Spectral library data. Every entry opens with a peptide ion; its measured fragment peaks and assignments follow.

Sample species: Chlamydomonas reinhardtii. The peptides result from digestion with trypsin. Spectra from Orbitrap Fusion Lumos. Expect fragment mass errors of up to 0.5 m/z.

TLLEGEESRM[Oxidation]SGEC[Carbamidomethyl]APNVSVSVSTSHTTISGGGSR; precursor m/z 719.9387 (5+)
159.15  23.71
187.18  100.00 (a2)
188.13  15.32
212.12  46.66
213.16  17.44
215.09  52.78 (b2)
311.16  17.15
328.22  22.44 (b3)
520.28  30.03 (y6)
624.34  21.37 (y13++)
625.33  15.72
625.73  15.87 (b11++)
633.33  17.66 (y7)
673.86  16.65 (y14++)
717.30  58.06 (y15++ or y8-NH3)
717.86  31.18
734.37  20.50 (y8)
766.86  18.10 (y16++)
767.47  23.67
810.44  35.30 (y17++)
811.35  20.31
835.47  39.36 (y9)
836.37  15.45 (y9 isotope)
849.92  29.86
850.43  16.56
884.91  17.24
885.43  21.67
920.90  28.61
921.45  26.12 (b26+++)
954.50  22.16 (y10-H2O)
955.50  22.49 (y10-NH3)
956.47  28.78 (y20-H2O++)
957.51  17.08
965.95  15.33 (y20++)
972.43  18.75 (y10)
1011.53  32.06
1059.60  19.82 (y11)
1160.68  16.81 (y12)
1247.63  16.82 (y13)
1248.61  18.25
How sure: 0.99

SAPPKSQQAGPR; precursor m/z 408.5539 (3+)
129.08  54.54
131.05  100.00 (a2)
159.09  17.69 (b2)
175.13  7.54 (y1)
226.15  20.80
255.06  6.52
272.19  4.96 (y2)
312.11  6.21 (y3-NH3)
313.14  5.69
323.24  5.06
329.27  18.44 (y3)
330.29  5.31
383.13  5.13
400.25  22.72 (y4)
401.20  4.96 (y4 isotope)
436.20  21.44 (y8++)
436.74  10.79
475.74  4.98 (y9-H2O++)
476.37  10.13
484.74  33.11 (y9++)
485.21  23.77
485.78  6.99
510.23  5.12 (y5-H2O)
511.32  8.33 (y5-NH3)
528.37  15.08 (y5)
533.33  12.95 (y10++)
533.81  8.07
656.42  16.08 (y6)
657.31  7.15 (y6 isotope)
725.48  6.12 (y7-H2O)
726.41  13.46 (y7-NH3)
727.42  6.02 (y7-NH3 isotope)
743.43  83.59 (y7)
744.39  37.48 (y7 isotope)
745.38  6.61
854.50  4.98 (y8-NH3)
871.50  25.78 (y8)
872.51  15.22 (y8 isotope)
968.54  28.83 (y9)
969.52  16.13 (y9 isotope)
How sure: 0.99